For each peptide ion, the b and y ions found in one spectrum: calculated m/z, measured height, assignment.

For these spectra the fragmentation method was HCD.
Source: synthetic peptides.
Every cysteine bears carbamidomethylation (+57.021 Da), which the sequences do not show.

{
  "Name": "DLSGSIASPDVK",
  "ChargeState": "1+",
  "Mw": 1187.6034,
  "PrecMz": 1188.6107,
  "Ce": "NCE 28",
  "mzs": [147.113, 229.118, 246.181, 316.150, 361.208, 373.172, 458.261, 460.204, 545.293, 573.288, 616.330, 644.325, 729.414, 731.357, 816.446, 828.410, 873.468, 943.437, 960.500, 1042.505, 1073.584],
  "intensities": [1, 1, 19, 2, 2, 1, 100, 10, 50, 7, 39, 15, 9, 17, 5, 1, 6, 9, 10, 8, 11],
  "annotation": ["y1", "b2", "y2", "b3", "y3", "b4", "y4", "b5", "y5", "b6", "y6", "b7", "y7", "b8", "y8", "b9", "y9", "b10", "y10", "b11", "y11"]
}

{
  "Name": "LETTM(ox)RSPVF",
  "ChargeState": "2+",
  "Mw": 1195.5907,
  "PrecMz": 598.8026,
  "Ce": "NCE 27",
  "mzs": [166.086, 243.134, 265.155, 344.182, 362.207, 418.203, 427.215, 445.229, 449.239, 466.729, 477.739, 516.263, 542.261, 592.265, 605.341, 748.366, 752.376, 835.398, 853.424, 954.471, 1031.519, 1083.514],
  "intensities": [29, 81, 2, 10, 18, 26, 7, 3, 5, 33, 14, 41, 4, 2, 12, 6, 17, 44, 29, 100, 25, 15],
  "annotation": ["y1", "b2", "y2", "b3", "y3", "b7++", "y7++", "b4", "y4", "b8++", "y8++", "b9++", "y9++", "b5", "y5", "b6", "y6", "b7", "y7", "y8", "b9", "y9"]
}

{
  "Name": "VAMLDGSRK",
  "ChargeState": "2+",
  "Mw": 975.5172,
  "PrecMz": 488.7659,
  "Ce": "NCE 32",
  "mzs": [147.113, 171.113, 302.153, 338.193, 403.713, 439.232, 447.267, 562.294, 675.378, 806.419, 877.456],
  "intensities": [100, 77, 29, 13, 50, 35, 62, 83, 80, 73, 37],
  "annotation": ["y1", "b2", "b3", "y6++", "y7++", "y8++", "y4", "y5", "y6", "y7", "y8"]
}

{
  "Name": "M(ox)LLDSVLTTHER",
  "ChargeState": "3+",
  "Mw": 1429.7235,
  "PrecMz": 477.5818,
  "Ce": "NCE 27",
  "mzs": [175.119, 221.114, 261.127, 271.638, 304.162, 322.162, 374.211, 378.704, 428.238, 441.220, 471.754, 489.238, 529.267, 542.268, 564.292, 576.270, 585.809, 642.351, 643.316, 675.338, 756.400, 788.422, 855.468, 942.500, 1057.527],
  "intensities": [7, 7, 33, 12, 11, 21, 19, 37, 14, 30, 34, 6, 73, 47, 1, 7, 96, 16, 100, 5, 55, 1, 6, 9, 6],
  "annotation": ["y1", "y3++", "b2", "y4++", "y2", "y5++", "b3", "y6++", "y7++", "y3", "y8++", "b4", "y9++", "y4", "b10++", "b5", "y10++", "y11++", "y5", "b6", "y6", "b7", "y7", "y8", "y9"]
}

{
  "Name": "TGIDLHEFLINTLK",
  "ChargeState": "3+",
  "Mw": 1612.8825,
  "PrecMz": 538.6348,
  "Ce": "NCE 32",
  "mzs": [147.113, 159.076, 260.197, 272.160, 319.169, 361.245, 383.690, 387.187, 475.287, 500.271, 557.816, 588.372, 614.358, 627.330, 637.330, 671.872, 701.456, 728.414, 756.925, 848.524, 913.441, 977.567, 1026.526, 1114.625, 1253.652],
  "intensities": [17, 34, 10, 3, 2, 11, 3, 6, 22, 3, 55, 18, 28, 3, 4, 64, 15, 46, 100, 28, 6, 39, 4, 15, 4],
  "annotation": ["y1", "b2", "y2", "b3", "b6++", "y3", "b7++", "b4", "y4", "b5", "y9++", "y5", "y10++", "b11++", "b6", "y11++", "y6", "y12++", "y13++", "y7", "b8", "y8", "b9", "y9", "b11"]
}

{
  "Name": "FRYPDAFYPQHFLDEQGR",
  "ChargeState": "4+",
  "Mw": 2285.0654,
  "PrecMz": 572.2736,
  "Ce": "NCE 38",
  "mzs": [175.119, 232.140, 234.124, 245.124, 304.177, 340.164, 360.199, 375.682, 449.216, 467.240, 489.242, 501.244, 565.273, 604.269, 613.799, 679.320, 695.331, 717.353, 750.357, 864.421, 897.425, 899.423, 1001.480, 1060.489, 1129.538, 1226.591],
  "intensities": [27, 9, 3, 4, 22, 11, 25, 8, 9, 26, 45, 72, 5, 46, 63, 100, 22, 67, 84, 83, 68, 5, 54, 4, 6, 8],
  "annotation": ["y1", "y2", "b3++", "y4++", "b2", "b5++", "y3", "b6++", "b7++", "b3", "y4", "y8++", "y9++", "y5", "y10++", "b5", "y11++", "y6", "b6", "y7", "b7", "b14++", "y8", "b8", "y9", "y10"]
}

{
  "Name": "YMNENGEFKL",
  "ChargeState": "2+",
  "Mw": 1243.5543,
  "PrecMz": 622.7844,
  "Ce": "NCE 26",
  "mzs": [132.102, 260.197, 295.111, 407.265, 409.154, 475.733, 536.308, 538.197, 541.253, 593.329, 652.240, 707.372, 836.415, 838.304, 950.458, 985.372, 1081.498],
  "intensities": [5, 15, 21, 10, 5, 2, 2, 4, 4, 8, 2, 13, 15, 3, 100, 3, 23],
  "annotation": ["y1", "y2", "b2", "y3", "b3", "y8++", "y4", "b4", "y9++", "y5", "b5", "y6", "y7", "b7", "y8", "b8", "y9"]
}

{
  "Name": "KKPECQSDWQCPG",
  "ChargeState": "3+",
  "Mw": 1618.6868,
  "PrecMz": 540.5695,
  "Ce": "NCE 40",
  "mzs": [129.102, 173.092, 257.197, 322.165, 333.123, 386.195, 429.711, 483.293, 487.224, 580.264, 643.323, 644.293, 724.308, 771.382, 973.441, 1159.520, 1287.579],
  "intensities": [19, 100, 6, 1, 9, 1, 1, 1, 9, 4, 1, 2, 1, 1, 6, 2, 1],
  "annotation": ["b2++", "y2", "b2", "b5++", "y3", "b6++", "b7++", "b4", "b8++", "b9++", "b5", "b10++", "b11++", "b6", "b8", "b9", "b10"]
}

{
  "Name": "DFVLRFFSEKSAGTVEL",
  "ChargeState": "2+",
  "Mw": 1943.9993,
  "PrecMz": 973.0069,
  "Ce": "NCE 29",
  "mzs": [132.102, 261.145, 263.103, 360.213, 362.171, 589.319, 631.356, 676.351, 678.851, 714.370, 735.883, 778.425, 793.404, 804.446, 841.959, 842.938, 907.460, 915.493, 925.493, 1012.525, 1020.521, 1141.568, 1269.663, 1356.695, 1427.732],
  "intensities": [12, 9, 41, 17, 29, 11, 48, 19, 16, 28, 11, 31, 18, 24, 13, 56, 100, 47, 76, 41, 13, 81, 52, 12, 12],
  "annotation": ["y1", "y2", "b2", "y3", "b3", "y6", "b5", "y7", "b11++", "b12++", "y13++", "b6", "b14++", "y8", "y15++", "b15++", "b16++", "y16++", "b7", "b8", "y10", "b9", "b10", "b11", "b12"]
}

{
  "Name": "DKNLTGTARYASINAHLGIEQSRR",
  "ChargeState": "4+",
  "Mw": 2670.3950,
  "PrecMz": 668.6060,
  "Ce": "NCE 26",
  "mzs": [175.119, 244.129, 273.659, 358.172, 471.256, 479.259, 479.775, 571.960, 572.304, 572.304, 583.823, 596.309, 624.338, 629.325, 640.845, 648.017, 666.357, 681.700, 697.387, 700.707, 734.389, 740.903, 772.084, 776.421, 810.098, 857.953],
  "intensities": [4, 18, 1, 8, 5, 2, 1, 1, 3, 3, 1, 1, 1, 1, 2, 2, 1, 4, 1, 21, 52, 3, 37, 1, 100, 2],
  "annotation": ["y1", "b2", "y4++", "b3", "b4", "b9++", "y8++", "b16+++", "b5", "y15+++", "y10++", "b11++", "y16+++", "b6", "y11++", "y17+++", "b19+++", "y18+++", "y12++", "y19+++", "y20+++", "y13++", "y21+++", "y14++", "y22+++", "y15++"]
}

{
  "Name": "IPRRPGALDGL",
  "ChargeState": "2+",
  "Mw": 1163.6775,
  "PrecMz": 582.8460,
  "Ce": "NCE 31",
  "mzs": [132.102, 189.123, 431.275, 477.778, 488.788, 517.299, 523.346, 526.304, 642.346, 798.447],
  "intensities": [3, 2, 3, 4, 100, 3, 6, 56, 6, 3],
  "annotation": ["y1", "y2", "b8++", "y9++", "b9++", "b10++", "b4", "y10++", "y7", "y8"]
}

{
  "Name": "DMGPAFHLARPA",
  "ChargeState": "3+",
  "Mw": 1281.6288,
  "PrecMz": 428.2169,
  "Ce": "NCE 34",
  "mzs": [187.108, 247.075, 332.698, 343.209, 406.232, 414.246, 441.751, 490.277, 518.788, 527.330, 664.389, 811.457, 882.494],
  "intensities": [100, 8, 45, 12, 25, 62, 10, 31, 65, 83, 80, 36, 29],
  "annotation": ["y2", "b2", "y6++", "y3", "y7++", "y4", "y8++", "y9++", "y10++", "y5", "y6", "y7", "y8"]
}